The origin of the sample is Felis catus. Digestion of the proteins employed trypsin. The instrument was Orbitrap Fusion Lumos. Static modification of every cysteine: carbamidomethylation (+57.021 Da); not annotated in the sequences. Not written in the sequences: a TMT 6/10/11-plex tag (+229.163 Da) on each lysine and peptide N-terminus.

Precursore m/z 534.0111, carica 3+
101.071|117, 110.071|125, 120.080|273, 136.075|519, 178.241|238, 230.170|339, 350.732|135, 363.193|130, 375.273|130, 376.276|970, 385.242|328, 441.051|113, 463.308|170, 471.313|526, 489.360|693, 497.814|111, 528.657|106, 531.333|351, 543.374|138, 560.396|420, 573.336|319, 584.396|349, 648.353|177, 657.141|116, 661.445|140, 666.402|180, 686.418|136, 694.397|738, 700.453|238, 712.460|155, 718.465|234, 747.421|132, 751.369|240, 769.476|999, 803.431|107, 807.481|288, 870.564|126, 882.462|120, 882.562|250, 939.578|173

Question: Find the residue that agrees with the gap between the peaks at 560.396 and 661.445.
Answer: The gap comes to 101.049. The residue that fits is threonine (T), residue mass 101.048.

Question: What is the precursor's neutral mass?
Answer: It comes to 1599.011 Da, via (m/z − 1.00728) × 3.

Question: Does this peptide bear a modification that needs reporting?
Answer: No reportable modification.

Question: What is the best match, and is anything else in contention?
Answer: {"LQIQGLGTALK": "99%"}

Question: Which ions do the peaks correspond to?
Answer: 101.071 is immonium Q, 230.170 is tag ion, 350.732 is y5-H2O(2+), 376.276 is y1, 471.313 is b2, 489.360 is y2, 543.374 is y3-NH3, 560.396 is y3, 584.396 is b3, 661.445 is y4, 700.453 is y5-H2O, 712.460 is b4, 718.465 is y5, 769.476 is b5, 870.564 is y7-H2O, 882.562 is b6, 939.578 is b7

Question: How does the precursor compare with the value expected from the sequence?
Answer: That is an error of -0.7 ppm, since the calculated m/z is 534.0115.

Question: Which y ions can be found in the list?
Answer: y1, y2, y3, y4 and y5.

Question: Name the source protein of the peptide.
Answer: ERO1-like protein alpha (ERO1A, A0ABI7WGJ7), residues 403 to 413.